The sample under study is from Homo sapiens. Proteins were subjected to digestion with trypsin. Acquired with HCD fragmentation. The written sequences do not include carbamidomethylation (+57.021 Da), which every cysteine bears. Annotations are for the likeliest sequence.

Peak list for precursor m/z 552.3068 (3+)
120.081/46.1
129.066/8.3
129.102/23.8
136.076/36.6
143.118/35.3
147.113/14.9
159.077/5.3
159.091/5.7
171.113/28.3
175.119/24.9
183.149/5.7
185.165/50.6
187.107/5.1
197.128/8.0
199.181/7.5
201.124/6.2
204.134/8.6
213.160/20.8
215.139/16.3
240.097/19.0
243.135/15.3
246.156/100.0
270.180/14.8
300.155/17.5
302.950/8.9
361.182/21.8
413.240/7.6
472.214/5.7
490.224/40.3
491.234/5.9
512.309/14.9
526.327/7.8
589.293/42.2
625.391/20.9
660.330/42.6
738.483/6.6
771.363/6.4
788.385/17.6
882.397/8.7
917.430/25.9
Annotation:
246.156 → y2
185.165 → a2
660.330 → y6
589.293 → y5
490.224 → y4
143.118 → int(LG-28)
171.113 → int(LG)
917.430 → y8
175.119 → y1
361.182 → y3
625.391 → b6
213.160 → b2
788.385 → y7
300.155 → int(GIE)
215.139 → int(IE-28)
243.135 → int(IE)
512.309 → b5
270.180 → b3
413.240 → int(LGIE)
738.483 → b7
771.363 → y7-17
472.214 → y4-18
Hits:
#1 VLGIELLEQAVEDAR, high
Modifications: none
Theoretical neutral mass: 1653.8938 Da
Matched intensity: 71%
Backbone bonds with an ion: 12 of 14
Source protein: tRNA (uracil-5-)-methyltransferase homolog B (TRMT2B, Q96GJ1)
Taxon: Homo sapiens
Order not shown by the fragments: V1-L2, I4-E5